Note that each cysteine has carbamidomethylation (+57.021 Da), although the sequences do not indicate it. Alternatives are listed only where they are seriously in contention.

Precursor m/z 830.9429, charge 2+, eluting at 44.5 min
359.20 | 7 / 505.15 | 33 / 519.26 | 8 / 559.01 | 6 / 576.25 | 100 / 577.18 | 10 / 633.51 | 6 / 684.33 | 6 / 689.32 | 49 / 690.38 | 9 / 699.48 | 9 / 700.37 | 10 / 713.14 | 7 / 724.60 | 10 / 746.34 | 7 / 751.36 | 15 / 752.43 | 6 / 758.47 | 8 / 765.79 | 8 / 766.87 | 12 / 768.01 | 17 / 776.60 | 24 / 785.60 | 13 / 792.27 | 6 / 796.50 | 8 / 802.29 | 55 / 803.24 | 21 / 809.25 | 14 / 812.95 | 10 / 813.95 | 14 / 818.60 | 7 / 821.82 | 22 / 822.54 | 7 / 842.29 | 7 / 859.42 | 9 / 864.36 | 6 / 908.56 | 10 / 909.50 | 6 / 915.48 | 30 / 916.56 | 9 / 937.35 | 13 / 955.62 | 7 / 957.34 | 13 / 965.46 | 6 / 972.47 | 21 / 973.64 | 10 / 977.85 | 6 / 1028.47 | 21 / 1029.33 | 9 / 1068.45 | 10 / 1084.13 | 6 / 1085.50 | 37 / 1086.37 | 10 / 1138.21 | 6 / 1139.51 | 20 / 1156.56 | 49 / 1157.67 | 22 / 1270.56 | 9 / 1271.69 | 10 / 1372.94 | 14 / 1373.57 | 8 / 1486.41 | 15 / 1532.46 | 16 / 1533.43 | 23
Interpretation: KCTDQLLLLGQTDR
ID confidence: very strong
Modifications: only the fixed ones
Elemental formula: C69H121N21O24S
Calculated monoisotopic mass: 1659.8614 Da
Share of listed intensity explained: 62%
Backbone bonds with an ion: 10 of 13
Protein's organism: Homo sapiens
Neutral mass: 1659.871 Da
Ion assignments: 505.15 is b4 | 519.26 is y4 | 576.25 is y5 | 577.18 is y5 iso1 | 689.32 is y6 | 690.38 is y6 iso1 | 746.34 is b6 | 766.87 is y13++ | 802.29 is y7 | 803.24 is y7 iso1 | 821.82 is precursor-H2O++ | 842.29 is b7-NH3 | 859.42 is b7 | 915.48 is y8 | 916.56 is y8 iso1 | 972.47 is b8 | 973.64 is b8 iso1 | 1028.47 is y9 | 1029.33 is y9 iso1 | 1068.45 is b9-NH3 | 1085.50 is b9 | 1086.37 is b9 iso1 | 1139.51 is y10-NH3 | 1156.56 is y10 | 1157.67 is y10 iso1 | 1270.56 is b11 | 1271.69 is y11

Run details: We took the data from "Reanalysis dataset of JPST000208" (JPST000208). The sample material stems from Homo sapiens. SILAC-labelled cell lysates (SW480 light, SW620 heavy) mixed, digested, separated by strong cation exchange fractionation followed by reversed-phase nanoLC-MS/MS with CID on an LTQ Orbitrap Velos. Sample details: material: cultured cells; health: colorectal cancer; mixed cell lines: SW480 (non-metastatic) and SW620 (metastatic). Digested with trypsin. MS/MS acquired on LTQ Orbitrap Velos. Expect fragment mass errors of up to 0.5 m/z.